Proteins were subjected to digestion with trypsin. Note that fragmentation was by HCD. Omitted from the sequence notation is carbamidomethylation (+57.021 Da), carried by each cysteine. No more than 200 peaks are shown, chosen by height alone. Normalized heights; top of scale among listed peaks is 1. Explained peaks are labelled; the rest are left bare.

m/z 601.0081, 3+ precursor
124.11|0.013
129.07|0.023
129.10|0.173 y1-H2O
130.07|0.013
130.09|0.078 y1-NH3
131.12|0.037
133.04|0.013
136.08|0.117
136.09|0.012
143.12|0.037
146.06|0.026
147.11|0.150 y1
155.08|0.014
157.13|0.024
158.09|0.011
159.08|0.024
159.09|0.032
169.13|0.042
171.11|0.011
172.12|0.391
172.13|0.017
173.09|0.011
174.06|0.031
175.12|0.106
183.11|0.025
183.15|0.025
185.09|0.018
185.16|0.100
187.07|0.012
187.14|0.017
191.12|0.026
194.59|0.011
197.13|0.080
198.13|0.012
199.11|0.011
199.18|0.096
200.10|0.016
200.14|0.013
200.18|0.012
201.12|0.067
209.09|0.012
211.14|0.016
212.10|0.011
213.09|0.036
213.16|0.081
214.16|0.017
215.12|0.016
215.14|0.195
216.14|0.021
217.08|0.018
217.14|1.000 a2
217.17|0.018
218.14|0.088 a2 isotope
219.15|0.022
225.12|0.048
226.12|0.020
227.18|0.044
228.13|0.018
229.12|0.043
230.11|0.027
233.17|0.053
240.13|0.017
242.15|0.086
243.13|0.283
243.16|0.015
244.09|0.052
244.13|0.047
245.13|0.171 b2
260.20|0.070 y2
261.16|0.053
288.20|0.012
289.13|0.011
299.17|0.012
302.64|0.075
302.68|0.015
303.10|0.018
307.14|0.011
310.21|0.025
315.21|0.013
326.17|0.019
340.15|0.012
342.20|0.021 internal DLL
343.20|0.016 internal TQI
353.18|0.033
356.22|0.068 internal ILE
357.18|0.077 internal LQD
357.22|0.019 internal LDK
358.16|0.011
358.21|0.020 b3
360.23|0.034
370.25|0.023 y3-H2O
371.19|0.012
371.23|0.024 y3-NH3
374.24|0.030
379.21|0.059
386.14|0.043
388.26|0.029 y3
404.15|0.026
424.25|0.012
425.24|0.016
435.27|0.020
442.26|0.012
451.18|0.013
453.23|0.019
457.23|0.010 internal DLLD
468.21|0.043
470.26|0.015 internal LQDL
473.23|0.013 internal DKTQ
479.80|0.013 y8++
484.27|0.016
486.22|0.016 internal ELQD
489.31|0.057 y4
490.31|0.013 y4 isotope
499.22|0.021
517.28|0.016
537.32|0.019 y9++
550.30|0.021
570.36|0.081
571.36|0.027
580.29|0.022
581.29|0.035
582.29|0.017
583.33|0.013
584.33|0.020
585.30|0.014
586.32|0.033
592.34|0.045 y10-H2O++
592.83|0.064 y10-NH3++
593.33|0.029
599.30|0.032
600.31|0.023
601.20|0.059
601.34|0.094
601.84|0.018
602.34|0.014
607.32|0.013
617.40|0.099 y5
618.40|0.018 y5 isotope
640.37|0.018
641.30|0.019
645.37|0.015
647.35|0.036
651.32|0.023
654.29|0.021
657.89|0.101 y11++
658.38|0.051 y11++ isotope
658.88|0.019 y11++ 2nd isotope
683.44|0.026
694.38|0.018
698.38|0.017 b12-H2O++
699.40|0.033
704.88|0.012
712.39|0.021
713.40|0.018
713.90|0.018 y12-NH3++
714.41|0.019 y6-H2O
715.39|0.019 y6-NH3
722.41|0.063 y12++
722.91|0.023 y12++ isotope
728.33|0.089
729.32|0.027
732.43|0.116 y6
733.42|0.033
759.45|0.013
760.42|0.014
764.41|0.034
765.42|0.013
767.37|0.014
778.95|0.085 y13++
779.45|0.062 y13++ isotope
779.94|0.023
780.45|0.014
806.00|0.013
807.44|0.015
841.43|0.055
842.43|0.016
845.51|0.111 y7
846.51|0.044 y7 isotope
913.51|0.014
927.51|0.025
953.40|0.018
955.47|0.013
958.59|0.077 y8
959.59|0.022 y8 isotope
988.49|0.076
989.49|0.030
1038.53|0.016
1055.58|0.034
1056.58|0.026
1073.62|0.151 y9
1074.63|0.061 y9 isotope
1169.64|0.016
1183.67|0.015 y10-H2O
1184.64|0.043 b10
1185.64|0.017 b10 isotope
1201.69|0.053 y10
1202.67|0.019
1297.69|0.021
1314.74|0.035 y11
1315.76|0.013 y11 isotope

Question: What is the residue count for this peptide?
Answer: 15 residues long.

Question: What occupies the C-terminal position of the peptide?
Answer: Lysine [K].

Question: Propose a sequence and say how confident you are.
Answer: MILELQDLLDKTQIK
Confidence: 0.99
Likely interfering peptide: VLFISFDGFR, 2+, precursor 600.82. Ions: 175.12 y1, 213.16 b2, 360.23 b3, 379.21 y3, 641.30 y5, 728.33 y6, 841.43 y7, 988.49 y8